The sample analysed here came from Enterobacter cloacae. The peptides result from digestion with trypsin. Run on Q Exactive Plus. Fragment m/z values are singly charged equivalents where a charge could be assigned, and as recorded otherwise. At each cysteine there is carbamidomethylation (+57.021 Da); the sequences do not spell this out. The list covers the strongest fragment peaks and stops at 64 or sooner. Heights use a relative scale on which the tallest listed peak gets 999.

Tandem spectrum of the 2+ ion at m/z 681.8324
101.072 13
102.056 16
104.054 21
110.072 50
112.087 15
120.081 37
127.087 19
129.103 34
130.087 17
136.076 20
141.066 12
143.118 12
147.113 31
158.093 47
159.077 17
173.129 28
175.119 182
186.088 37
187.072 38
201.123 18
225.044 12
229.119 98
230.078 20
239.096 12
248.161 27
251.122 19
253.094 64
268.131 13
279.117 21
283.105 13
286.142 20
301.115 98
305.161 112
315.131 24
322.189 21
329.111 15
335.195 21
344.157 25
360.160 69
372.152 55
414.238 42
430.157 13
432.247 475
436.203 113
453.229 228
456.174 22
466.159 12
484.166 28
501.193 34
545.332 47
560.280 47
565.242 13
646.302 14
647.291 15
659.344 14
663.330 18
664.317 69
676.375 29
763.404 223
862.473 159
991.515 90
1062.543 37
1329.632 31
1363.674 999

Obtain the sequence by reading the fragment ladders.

Precursor m/z = 681.8324, charge = 2+, neutral mass = 1361.650 Da.

Start at 19.018 (water plus a proton) and follow the y series from the C-terminus:
y1 147.113: +128.095 = K
y2 248.161: +101.048 = T
y3 335.195: +87.034 = S
y4 432.247: +97.052 = P
y5 545.332: +113.085 = L/I
y6 676.375: +131.043 = M
y7 763.404: +87.029 = S
y8 862.473: +99.069 = V
y9 991.515: +129.042 = E
y10 1062.543: +71.028 = A
Intact peptide (MH+) less the final y ion: 300.11 = a gap consistent with H + Y, or N + W

b ladder from the N-terminus, baseline proton = 1.007:
b? 187.072: +186.065 = a gap consistent with W, or A + D, or E + G
b? 301.115: +114.043 = N
b? 372.152: +71.037 = A
b? 501.193: +129.041 = E

What the steps support is <186.065>NAEVSMLPSTK; they leave the rest open. L = Leu or Ile.

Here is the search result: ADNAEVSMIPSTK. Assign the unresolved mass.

Gap 186.065 -> AD (186.064)
Its calculated mass is 1361.650 Da, and the precursor gives 1361.650.

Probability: 0.99
Annotated peaks: 102.056 E immonium; 104.054 M immonium; 129.103 y1-H2O+; 130.087 y1-NH3+; 147.113 y1+; 159.077 a2+; 187.072 b2+; 248.161 y2+; 268.131 int PST-H2O; 283.105 b3-H2O+; 286.142 int PST; 301.115 b3+; 315.131 int NAE; 335.195 y3+; 344.157 a4+; 372.152 b4+; 414.238 y4-H2O+; 430.157 int DNAE; 432.247 y4+; 484.166 b5-NH3+; 501.193 b5+; 545.332 y5+; 659.344 y6-NH3+; 676.375 y6+; 763.404 y7+; 862.473 y8+; 991.515 y9+; 1062.543 y10+